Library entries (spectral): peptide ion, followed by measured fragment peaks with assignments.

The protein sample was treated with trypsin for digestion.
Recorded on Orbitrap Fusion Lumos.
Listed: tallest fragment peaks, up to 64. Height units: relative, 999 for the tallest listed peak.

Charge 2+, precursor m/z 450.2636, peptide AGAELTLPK
picco 120.076 int. 122
picco 129.066 int. 173 b2+
picco 129.102 int. 389 y1-H2O+
picco 130.086 int. 61 y1-NH3+
picco 133.043 int. 106
picco 136.076 int. 106
picco 147.113 int. 145 y1+
picco 155.081 int. 83
picco 157.134 int. 126
picco 175.119 int. 381
picco 183.149 int. 83
picco 185.128 int. 53
picco 185.165 int. 115
picco 195.076 int. 176
picco 197.128 int. 175
picco 201.087 int. 71
picco 211.144 int. 105
picco 215.139 int. 98
picco 226.155 int. 70 y2-H2O+
picco 244.166 int. 425 y2+
picco 247.108 int. 91
picco 249.160 int. 87
picco 256.166 int. 173
picco 272.135 int. 76
picco 288.204 int. 53
picco 289.162 int. 161
picco 313.187 int. 131
picco 315.177 int. 71
picco 321.157 int. 73
picco 357.251 int. 62 y3+
picco 401.287 int. 103
picco 402.247 int. 68
picco 416.228 int. 53
picco 418.205 int. 184
picco 434.239 int. 66
picco 458.296 int. 97 y4+
picco 467.282 int. 56
picco 471.292 int. 67
picco 482.275 int. 77
picco 499.298 int. 999
picco 531.289 int. 632
picco 561.315 int. 104
picco 571.383 int. 188 y5+
picco 578.342 int. 158
picco 596.339 int. 73
picco 601.406 int. 203
picco 615.366 int. 56
picco 639.326 int. 53
picco 644.374 int. 489
picco 647.362 int. 217
picco 649.370 int. 53
picco 700.425 int. 189 y6+
picco 706.379 int. 56
picco 710.380 int. 93
picco 715.329 int. 100
picco 735.396 int. 64
picco 738.367 int. 237
picco 743.443 int. 291
picco 771.449 int. 61
picco 786.375 int. 53
picco 823.462 int. 111
picco 828.483 int. 179 y8+
picco 899.543 int. 62
picco 1235.697 int. 60
Est. probability: 0.99

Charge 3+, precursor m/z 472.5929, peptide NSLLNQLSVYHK
picco 129.066 int. 65
picco 129.102 int. 108 y1-H2O+
picco 130.086 int. 60 y1-NH3+
picco 132.077 int. 49
picco 136.076 int. 84 imm(Y)
picco 147.113 int. 111 y1+
picco 156.076 int. 91
picco 157.061 int. 114
picco 173.128 int. 141 internal-SL-CO
picco 174.087 int. 194 a2+
picco 175.119 int. 113
picco 183.113 int. 77 internal-SL-H2O
picco 197.129 int. 62
picco 199.181 int. 136 internal-LL-CO
picco 201.124 int. 104 internal-SL
picco 202.082 int. 139 b2+
picco 211.108 int. 122
picco 226.083 int. 75
picco 227.176 int. 80 internal-LL
picco 228.134 int. 97 internal-LN
picco 243.109 int. 137 internal-NQ
picco 251.103 int. 57
picco 253.118 int. 80
picco 266.161 int. 169 y2-H2O+
picco 270.145 int. 79
picco 284.172 int. 366 y2+
picco 297.156 int. 89 b3-H2O+
picco 298.140 int. 48 b3-NH3+
picco 301.130 int. 208 internal-YH
picco 315.167 int. 186 b3+
picco 324.193 int. 63
picco 339.166 int. 49
picco 356.193 int. 122 internal-LNQ
picco 400.199 int. 54 internal-VYH
picco 428.252 int. 75 b4+
picco 438.236 int. 60
picco 447.235 int. 351 y3+
picco 459.237 int. 87
picco 487.231 int. 125 internal-SVYH
picco 490.231 int. 57
picco 505.242 int. 64
picco 507.255 int. 52
picco 524.273 int. 90
picco 525.266 int. 146 b5-NH3+
picco 546.302 int. 201 y4+
picco 615.323 int. 87 y5-H2O+
picco 618.300 int. 56
picco 619.288 int. 50
picco 633.336 int. 999 y5+
picco 656.306 int. 197
picco 746.419 int. 444 y6+
picco 762.364 int. 116
picco 769.389 int. 131
picco 857.451 int. 290 y7-NH3+
picco 874.477 int. 106 y7+
picco 886.414 int. 64
picco 953.481 int. 193
picco 958.398 int. 64
picco 971.497 int. 156 y8-NH3+
picco 988.519 int. 342 y8+
picco 1083.586 int. 112 y9-H2O+
picco 1101.601 int. 121 y9+
picco 1111.588 int. 110
picco 1416.660 int. 160
Est. probability: 0.99

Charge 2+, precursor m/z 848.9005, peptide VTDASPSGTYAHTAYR
picco 157.097 int. 20 internal-SP-CO
picco 159.076 int. 22 internal-AS
picco 173.128 int. 39 a2+
picco 175.118 int. 39 y1+
picco 183.112 int. 26 b2-H2O+
picco 185.092 int. 21 internal-SP
picco 187.071 int. 22 internal-DA
picco 201.123 int. 37 b2+
picco 217.081 int. 47 internal-TD
picco 239.114 int. 15 internal-HT
picco 242.113 int. 15 internal-PSG
picco 256.092 int. 19 internal-DAS-H2O
picco 274.103 int. 28 internal-DAS
picco 288.119 int. 38 internal-TDA
picco 298.139 int. 83 b3-H2O+
picco 316.150 int. 90 b3+
picco 325.150 int. 23
picco 338.182 int. 22 y2+
picco 343.161 int. 17 internal-ASPS
picco 357.140 int. 45
picco 358.158 int. 18
picco 359.192 int. 13 a4+
picco 375.151 int. 18 internal-TDAS
picco 385.172 int. 13
picco 387.186 int. 21 b4+
picco 409.218 int. 38 y3+
picco 429.199 int. 19
picco 456.208 int. 13 b5-H2O+
picco 474.221 int. 16 b5+
picco 510.266 int. 66 y4+
picco 520.252 int. 14 y9++
picco 554.762 int. 18 y10-H2O++
picco 577.262 int. 16 internal-PSGTYA
picco 629.308 int. 12 y5-H2O+
picco 630.300 int. 22 y5-NH3+
picco 646.803 int. 14 y12-H2O++
picco 647.323 int. 114 y5+
picco 655.805 int. 19 y12++
picco 686.321 int. 13
picco 714.320 int. 36
picco 718.362 int. 129 y6+
picco 784.407 int. 13
picco 815.368 int. 15
picco 839.451 int. 14
picco 881.421 int. 129 y7+
picco 886.400 int. 18
picco 982.475 int. 49 y8+
picco 1021.473 int. 13 y9-H2O+
picco 1039.485 int. 149 y9+
picco 1049.466 int. 30
picco 1108.507 int. 25 y10-H2O+
picco 1109.496 int. 14 y10-NH3+
picco 1117.488 int. 19
picco 1126.521 int. 290 y10+
picco 1136.493 int. 14
picco 1163.536 int. 14
picco 1179.546 int. 48
picco 1188.525 int. 12
picco 1205.557 int. 121 y11-H2O+
picco 1223.573 int. 999 y11+
picco 1292.598 int. 35 y12-H2O+
picco 1310.604 int. 214 y12+
picco 1381.645 int. 57 y13+
picco 1496.666 int. 71 y14+
Est. probability: 0.99